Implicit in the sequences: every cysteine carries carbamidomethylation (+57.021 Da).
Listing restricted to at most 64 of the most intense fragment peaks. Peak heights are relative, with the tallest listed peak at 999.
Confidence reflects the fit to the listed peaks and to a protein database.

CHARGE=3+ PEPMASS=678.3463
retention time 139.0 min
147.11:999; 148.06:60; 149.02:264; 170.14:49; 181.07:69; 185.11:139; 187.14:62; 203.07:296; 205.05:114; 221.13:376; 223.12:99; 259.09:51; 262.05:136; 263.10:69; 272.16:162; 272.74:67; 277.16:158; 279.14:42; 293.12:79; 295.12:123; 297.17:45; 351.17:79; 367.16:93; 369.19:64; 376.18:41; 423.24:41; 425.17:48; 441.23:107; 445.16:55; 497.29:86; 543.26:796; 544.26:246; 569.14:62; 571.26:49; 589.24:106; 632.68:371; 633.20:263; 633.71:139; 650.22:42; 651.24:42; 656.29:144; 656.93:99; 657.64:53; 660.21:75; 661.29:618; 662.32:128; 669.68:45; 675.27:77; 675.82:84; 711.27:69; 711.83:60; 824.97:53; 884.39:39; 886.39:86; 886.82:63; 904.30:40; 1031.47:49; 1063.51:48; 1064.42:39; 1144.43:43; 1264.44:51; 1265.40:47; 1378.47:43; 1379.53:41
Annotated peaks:
262.05 y2 or b2
272.16 y5^2
445.16 b7^2
543.26 y5
544.26 y5 13C
632.68 b10^2
656.29 y6
884.39 y8
886.39 b15^2 or y15^2
1031.47 y9
1144.43 y10
1264.44 b10
1265.40 b10 13C
Candidates:
1. NM(+15.99)VDYHLIM(+15.99)DLIPAISR, very high, 99%
Modified residues: oxidation on M2 and oxidation on M9; Calculated monoisotopic mass: 2032.0122 Da; Precursor error: +2.4 ppm; Share of listed intensity explained: 27%; Precursor neutral mass: 2032.017 Da

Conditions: Biological source: Mus musculus. Digestion of the proteins employed trypsin. Measured on Orbitrap Fusion Lumos (HCD). MS2 resolution: low (0.5 m/z tolerance).